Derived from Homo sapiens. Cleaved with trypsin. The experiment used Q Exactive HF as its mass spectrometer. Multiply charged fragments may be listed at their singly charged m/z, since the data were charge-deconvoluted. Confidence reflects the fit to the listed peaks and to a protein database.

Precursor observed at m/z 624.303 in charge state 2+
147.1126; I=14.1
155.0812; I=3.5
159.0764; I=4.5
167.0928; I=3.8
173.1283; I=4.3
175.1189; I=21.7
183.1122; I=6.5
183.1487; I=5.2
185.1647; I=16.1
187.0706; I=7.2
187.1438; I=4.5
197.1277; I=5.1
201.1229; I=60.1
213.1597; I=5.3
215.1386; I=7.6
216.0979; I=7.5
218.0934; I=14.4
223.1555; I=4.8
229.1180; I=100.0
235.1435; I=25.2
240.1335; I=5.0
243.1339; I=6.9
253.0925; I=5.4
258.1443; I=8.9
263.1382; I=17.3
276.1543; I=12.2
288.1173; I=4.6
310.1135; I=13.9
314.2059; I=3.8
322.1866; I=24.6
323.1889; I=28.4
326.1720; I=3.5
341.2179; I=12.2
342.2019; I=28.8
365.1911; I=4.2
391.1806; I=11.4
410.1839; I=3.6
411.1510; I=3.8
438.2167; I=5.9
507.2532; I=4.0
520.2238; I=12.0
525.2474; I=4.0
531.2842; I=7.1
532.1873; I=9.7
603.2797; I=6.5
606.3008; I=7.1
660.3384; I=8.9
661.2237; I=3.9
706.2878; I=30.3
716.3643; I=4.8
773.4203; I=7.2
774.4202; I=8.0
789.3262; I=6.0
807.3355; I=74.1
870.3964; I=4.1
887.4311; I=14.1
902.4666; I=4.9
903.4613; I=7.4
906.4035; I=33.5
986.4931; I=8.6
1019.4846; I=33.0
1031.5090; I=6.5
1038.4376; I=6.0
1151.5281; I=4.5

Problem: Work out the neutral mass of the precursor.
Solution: 1246.591 Da; that is (m/z − 1.00728) times 2.

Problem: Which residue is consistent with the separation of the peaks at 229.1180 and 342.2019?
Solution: The match is leucine or isoleucine (L/I): gap 113.0839, residue mass 113.0841.

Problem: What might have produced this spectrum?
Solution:
1. VELVTGEEDEK (secure, 99%)

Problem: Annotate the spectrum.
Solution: 229.1180 b2, 807.3355 y7, 201.1229 a2, 906.4035 y8, 1019.4846 y9, 706.2878 y6, 342.2019 b3, 185.1647 internal LV-CO, 147.1126 y1, 276.1543 y2, 520.2238 y4, 391.1806 y3, 258.1443 y2-H2O, 215.1386 internal EL-CO, 187.0706 internal GE, 243.1339 internal EL, 789.3262 y7-H2O, 213.1597 internal LV, 288.1173 internal TGE, 159.0764 internal TG, 314.2059 a3